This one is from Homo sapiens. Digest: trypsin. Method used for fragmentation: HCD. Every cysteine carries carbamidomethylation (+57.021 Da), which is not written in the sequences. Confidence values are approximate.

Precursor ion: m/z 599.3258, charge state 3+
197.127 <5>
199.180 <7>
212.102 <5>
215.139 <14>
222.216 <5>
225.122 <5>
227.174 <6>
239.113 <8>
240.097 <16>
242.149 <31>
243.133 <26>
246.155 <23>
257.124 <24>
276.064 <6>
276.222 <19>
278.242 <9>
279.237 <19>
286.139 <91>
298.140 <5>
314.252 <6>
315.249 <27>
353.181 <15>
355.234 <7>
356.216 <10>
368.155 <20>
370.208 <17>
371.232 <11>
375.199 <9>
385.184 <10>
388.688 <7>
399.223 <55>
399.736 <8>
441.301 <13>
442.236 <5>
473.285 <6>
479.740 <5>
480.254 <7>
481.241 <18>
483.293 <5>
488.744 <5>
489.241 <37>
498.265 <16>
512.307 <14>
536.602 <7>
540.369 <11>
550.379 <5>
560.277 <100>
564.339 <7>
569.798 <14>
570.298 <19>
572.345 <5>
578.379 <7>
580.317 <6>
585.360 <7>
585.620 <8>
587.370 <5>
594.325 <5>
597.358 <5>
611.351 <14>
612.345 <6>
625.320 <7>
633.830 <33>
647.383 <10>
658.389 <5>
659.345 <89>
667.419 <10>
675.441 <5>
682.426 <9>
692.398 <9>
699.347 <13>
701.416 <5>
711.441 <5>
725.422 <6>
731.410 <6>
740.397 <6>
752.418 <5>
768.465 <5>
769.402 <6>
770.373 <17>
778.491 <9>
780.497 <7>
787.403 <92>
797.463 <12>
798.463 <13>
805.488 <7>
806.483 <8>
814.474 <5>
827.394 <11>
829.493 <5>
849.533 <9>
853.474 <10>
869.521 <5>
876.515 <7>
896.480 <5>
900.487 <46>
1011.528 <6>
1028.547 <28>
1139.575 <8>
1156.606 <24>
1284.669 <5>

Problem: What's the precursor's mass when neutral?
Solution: 1794.956 Da, where the mass equals 3 times (m/z − 1.00728).

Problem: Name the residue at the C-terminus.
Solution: It is arginine (R).

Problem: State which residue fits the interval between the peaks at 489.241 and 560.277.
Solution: The step is 71.036; alanine (A) has residue mass 71.037 and matches it.

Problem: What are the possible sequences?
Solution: [+43.0058]-LEILQQQLQVANEAR
Estimated confidence: almost certain, 99%

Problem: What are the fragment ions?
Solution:
199.180,internal IL-CO
215.139,internal EI-CO
225.122,internal EI-H2O
227.174,internal IL
242.149,internal LQ
243.133,internal EI
246.155,y2
257.124,internal QQ
286.139,b2
355.234,internal ILQ
356.216,internal EIL
370.208,internal LQQ
371.232,a3
375.199,y3
385.184,internal QQQ
399.223,b3
442.236,y8-NH3 2+
483.293,internal ILQQ
489.241,y4
498.265,internal LQQQ
512.307,b4
560.277,y5
569.798,y10-H2O 2+
570.298,y10-NH3 2+
633.830,y11-H2O 2+
659.345,y6
770.373,y7-NH3
787.403,y7
896.480,b7
900.487,y8
1011.528,y9-NH3
1028.547,y9
1139.575,y10-NH3
1156.606,y10
1284.669,y11

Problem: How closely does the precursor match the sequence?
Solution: Theory gives m/z 599.3269; the error is then -1.8 ppm.